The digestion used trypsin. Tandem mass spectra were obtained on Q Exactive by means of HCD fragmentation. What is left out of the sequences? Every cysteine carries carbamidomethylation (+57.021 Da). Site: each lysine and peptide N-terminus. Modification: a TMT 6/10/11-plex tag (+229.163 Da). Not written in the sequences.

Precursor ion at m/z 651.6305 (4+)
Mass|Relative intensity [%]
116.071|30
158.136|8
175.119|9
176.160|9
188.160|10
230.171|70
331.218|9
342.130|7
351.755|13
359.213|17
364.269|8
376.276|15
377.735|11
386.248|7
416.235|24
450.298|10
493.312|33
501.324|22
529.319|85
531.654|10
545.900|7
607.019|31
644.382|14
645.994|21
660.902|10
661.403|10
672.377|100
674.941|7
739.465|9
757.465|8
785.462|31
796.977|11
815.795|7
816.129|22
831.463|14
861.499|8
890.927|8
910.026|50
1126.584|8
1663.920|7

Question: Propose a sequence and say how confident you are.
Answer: EGLE(me)LPEDEEEKKK
Posterior probability: 0.90

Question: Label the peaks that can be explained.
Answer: 672.377: b4, 529.319: b3, 230.171: intact tag, 910.026: y9++, 493.312: y6+++, 785.462: b5, 607.019: y9+++, 416.235: b2, 501.324: a3, 359.213: b1, 376.276: y1, 644.382: a4, 796.977: y7++, 531.654: y7+++, 450.298: y5+++, 739.465: y6++, 331.218: a1, 757.465: a5, 1126.584: b8, 861.499: y8++, 364.269: y3+++, 674.941: y5++, 342.130: int PED, 545.900: y3++

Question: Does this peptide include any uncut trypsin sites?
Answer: Cleavage did not occur after K12 and K13; the total is 2.

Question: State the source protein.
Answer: Heat shock protein HSP 90-alpha (Hsp90aa1, P07901), residues 548 to 561 (other genes whose proteins hold it: 1).